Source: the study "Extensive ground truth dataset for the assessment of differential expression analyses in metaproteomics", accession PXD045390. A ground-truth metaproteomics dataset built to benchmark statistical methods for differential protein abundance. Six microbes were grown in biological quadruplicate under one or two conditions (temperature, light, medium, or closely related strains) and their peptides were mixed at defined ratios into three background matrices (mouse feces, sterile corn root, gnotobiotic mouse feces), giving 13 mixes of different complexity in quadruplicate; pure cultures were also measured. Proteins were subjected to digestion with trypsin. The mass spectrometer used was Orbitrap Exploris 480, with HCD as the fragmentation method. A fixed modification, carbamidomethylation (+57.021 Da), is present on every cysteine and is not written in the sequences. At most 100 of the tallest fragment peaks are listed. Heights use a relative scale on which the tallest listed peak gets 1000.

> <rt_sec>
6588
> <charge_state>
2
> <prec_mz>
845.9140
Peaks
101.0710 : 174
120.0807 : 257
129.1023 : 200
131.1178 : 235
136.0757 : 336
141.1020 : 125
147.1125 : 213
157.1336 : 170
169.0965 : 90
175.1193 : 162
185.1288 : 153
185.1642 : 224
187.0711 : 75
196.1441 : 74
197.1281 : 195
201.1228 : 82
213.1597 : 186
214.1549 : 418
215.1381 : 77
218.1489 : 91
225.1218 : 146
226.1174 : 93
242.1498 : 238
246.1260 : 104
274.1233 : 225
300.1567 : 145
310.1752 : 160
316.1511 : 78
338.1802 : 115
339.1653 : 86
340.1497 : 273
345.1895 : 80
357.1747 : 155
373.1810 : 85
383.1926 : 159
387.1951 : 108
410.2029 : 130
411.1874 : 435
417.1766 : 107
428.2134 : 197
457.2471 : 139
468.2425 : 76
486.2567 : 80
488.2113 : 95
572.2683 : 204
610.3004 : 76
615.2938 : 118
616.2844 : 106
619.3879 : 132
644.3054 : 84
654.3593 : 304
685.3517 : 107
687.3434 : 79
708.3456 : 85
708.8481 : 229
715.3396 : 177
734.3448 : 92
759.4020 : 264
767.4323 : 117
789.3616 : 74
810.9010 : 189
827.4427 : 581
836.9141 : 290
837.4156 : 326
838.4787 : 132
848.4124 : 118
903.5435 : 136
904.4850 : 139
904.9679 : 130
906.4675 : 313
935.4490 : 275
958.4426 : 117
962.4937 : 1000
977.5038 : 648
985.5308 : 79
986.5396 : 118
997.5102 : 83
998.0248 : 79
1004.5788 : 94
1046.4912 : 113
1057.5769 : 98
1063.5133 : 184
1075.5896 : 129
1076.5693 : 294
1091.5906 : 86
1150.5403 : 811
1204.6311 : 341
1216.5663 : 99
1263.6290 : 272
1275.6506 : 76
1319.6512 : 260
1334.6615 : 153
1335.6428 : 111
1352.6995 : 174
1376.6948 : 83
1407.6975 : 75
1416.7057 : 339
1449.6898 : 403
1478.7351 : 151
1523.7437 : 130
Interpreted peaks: 147.1125 -> y1 +K, 310.1752 -> y2 +Y, 457.2471 -> y3 +F, 572.2683 -> y4 +D, 685.3517 -> y5 +I, 848.4124 -> y6 +Y, 935.4490 -> y7 +S, 1063.5133 -> y8 +Q, 1150.5403 -> y9 +S, 1263.6290 -> y10 +L, 1334.6615 -> y11 +A, 1449.6898 -> y12 +D, 242.1498 -> b2 +QL, 357.1747 -> b3 +D, 428.2134 -> b4 +A, 129.1023 -> y1-H2O, 1046.4912 -> y8-NH3, 225.1218 -> b2-NH3, 339.1653 -> b3-H2O, 340.1497 -> b3-NH3, 410.2029 -> b4-H2O, 411.1874 -> b4-NH3, 101.0710 -> a1, 214.1549 -> a2, 836.9141 -> p-H2O++, 300.1567 -> internal-LDA, 120.0807 -> Imm-F, 136.0757 -> Imm-Y, 837.4156 -> p-H2O++ 13C
Likeliest peptide: QLDALSQSYIDFYK (90%)
Backbone bonds with an ion: 12 of 13; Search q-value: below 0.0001; Observed mass: 1689.813 Da
Apparently also in the isolation window: APGFDQVAFGDIEAVR (2+), giving 169.0965 -> b2, 175.1193 -> y1, 226.1174 -> b3, 488.2113 -> b5, 715.3396 -> b7, 759.4020 -> y7, 906.4675 -> y8, 977.5038 -> y9, 1076.5693 -> y10, 1204.6311 -> y11, 1319.6512 -> y12, 1523.7437 -> y14